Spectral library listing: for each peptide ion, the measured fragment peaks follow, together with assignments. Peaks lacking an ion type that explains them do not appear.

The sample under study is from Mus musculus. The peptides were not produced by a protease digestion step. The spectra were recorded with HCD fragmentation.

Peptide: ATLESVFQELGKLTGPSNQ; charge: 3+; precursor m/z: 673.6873
101.072: 26 <immonium Q>
102.056: 34 <immonium E>
120.082: 100 <immonium F>
129.067: 8 <y1-H2O>
130.051: 37 <y1-NH3>
143.119: 9 <internal LG-CO>
145.098: 22 <a2>
147.077: 55 <y1>
155.082: 13 <b2-H2O>
159.113: 6 <internal SV-CO>
171.114: 6 <internal LG>
173.093: 28 <b2>
186.125: 16 <internal GK>
187.109: 7 <internal SV>
187.145: 14 <internal TL-CO>
197.129: 9 <internal TL-H2O>
215.140: 18 <internal TL>
243.135: 23 <internal LE>
244.094: 18 <y2-NH3>
258.110: 10 <internal QE>
261.120: 21 <y2>
268.167: 32 <b3-H2O>
276.135: 17 <internal FQ>
330.168: 6 <internal LES>
405.179: 10 <internal FQE>
415.221: 10 <b4>
445.206: 12 <y4>
484.242: 6 <b5-H2O>
485.201: 9 <y5-NH3>
502.228: 16 <y5>
583.311: 11 <b6-H2O>
601.320: 6 <b6>
603.276: 6 <y6>
884.450: 9 <y9-NH3>
901.477: 19 <y9>
997.533: 6 <y10-NH3>
1005.493: 6 <b9>
1014.562: 10 <y10>
ID confidence: very high, 99%

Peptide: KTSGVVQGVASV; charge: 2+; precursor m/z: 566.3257
101.072: 14 <immonium Q>
118.087: 33 <y1>
187.108: 13 <y2-H2O>
205.119: 100 <y2>
213.124: 13 <b2-NH3>
228.135: 13 <internal GVA>
258.146: 20 <y3-H2O>
276.156: 15 <y3>
379.215: 16 <b8 2+>
428.750: 13 <b9 2+>
473.273: 22 <b5>
572.341: 16 <b6>
700.401: 18 <b7>
757.422: 39 <b8>
856.490: 44 <b9>
927.528: 37 <b10>
ID confidence: very high, 99%

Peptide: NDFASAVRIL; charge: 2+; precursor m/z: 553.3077
120.081: 100 <immonium F>
132.102: 19 <y1>
202.083: 26 <a2>
213.051: 5 <b2-NH3>
219.113: 4 <internal FA>
230.078: 58 <b2>
360.120: 8 <b3-NH3>
377.147: 28 <b3>
401.289: 6 <y3>
500.357: 11 <y4>
571.394: 14 <y5>
658.427: 52 <y6>
729.464: 50 <y7>
876.532: 26 <y8>
ID confidence: very high, 99%

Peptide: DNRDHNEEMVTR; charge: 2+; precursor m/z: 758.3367
102.056: 12 <immonium E>
110.072: 9 <immonium H>
175.119: 16 <y1>
386.179: 8 <b3>
501.206: 13 <b4>
506.277: 6 <y4>
571.222: 4 <b9 2+>
571.723: 5 <b9 2+ isotope>
635.320: 5 <y5>
692.308: 7 <y11-NH3 2+>
700.822: 100 <y11 2+>
749.331: 16 <parent-H2O 2+>
749.823: 32 <parent-NH3 2+>
1010.394: 4 <b8>
1015.466: 12 <y8>
1130.490: 6 <y9>
ID confidence: very high, 99%